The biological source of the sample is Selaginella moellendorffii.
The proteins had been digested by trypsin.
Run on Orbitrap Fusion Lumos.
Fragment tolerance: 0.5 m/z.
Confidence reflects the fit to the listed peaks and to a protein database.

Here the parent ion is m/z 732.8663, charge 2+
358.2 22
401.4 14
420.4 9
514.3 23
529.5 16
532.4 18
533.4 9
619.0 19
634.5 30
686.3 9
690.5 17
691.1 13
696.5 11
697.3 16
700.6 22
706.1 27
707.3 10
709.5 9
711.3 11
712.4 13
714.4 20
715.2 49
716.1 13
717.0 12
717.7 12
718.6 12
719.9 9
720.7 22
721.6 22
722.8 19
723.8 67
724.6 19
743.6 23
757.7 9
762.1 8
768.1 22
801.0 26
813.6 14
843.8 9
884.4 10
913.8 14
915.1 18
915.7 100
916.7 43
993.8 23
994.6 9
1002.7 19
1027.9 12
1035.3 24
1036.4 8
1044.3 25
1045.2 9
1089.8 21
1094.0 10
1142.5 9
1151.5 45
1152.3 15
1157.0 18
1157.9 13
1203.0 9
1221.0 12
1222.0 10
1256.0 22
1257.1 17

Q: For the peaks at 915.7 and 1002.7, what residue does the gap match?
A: That is a gap of 87.0, so it matches serine (S) (residue mass 87.0).

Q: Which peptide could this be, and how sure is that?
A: EVM(ox)SSPAITLSADK [0.99]

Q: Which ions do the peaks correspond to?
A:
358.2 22 b3-H2O
401.4 14 none
420.4 9 y4
514.3 23 none
529.5 16 none
532.4 18 b5-H2O
533.4 9 none
619.0 19 y12 2+
634.5 30 y6
686.3 9 none
690.5 17 none
691.1 13 none
696.5 11 none
697.3 16 none
700.6 22 none
706.1 27 none
707.3 10 none
709.5 9 none
711.3 11 none
712.4 13 none
714.4 20 none
715.2 49 none
716.1 13 none
717.0 12 none
717.7 12 none
718.6 12 b7
719.9 9 none
720.7 22 none
721.6 22 none
722.8 19 none
723.8 67 precursor-H2O 2+
724.6 19 none
743.6 23 none
757.7 9 none
762.1 8 none
768.1 22 none
801.0 26 none
813.6 14 b8-H2O
843.8 9 none
884.4 10 none
913.8 14 none
915.1 18 none
915.7 100 y9
916.7 43 y9 M+1
993.8 23 none
994.6 9 none
1002.7 19 y10
1027.9 12 none
1035.3 24 none
1036.4 8 none
1044.3 25 none
1045.2 9 none
1089.8 21 y11
1094.0 10 none
1142.5 9 none
1151.5 45 none
1152.3 15 none
1157.0 18 none
1157.9 13 none
1203.0 9 none
1221.0 12 none
1222.0 10 none
1256.0 22 none
1257.1 17 none

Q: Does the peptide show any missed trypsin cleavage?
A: Missed cleavages: none.

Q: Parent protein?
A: CBS domain-containing protein (SELMODRAFT_97742, D8RMD5), residues 122 to 135 (shared; other genes: 3).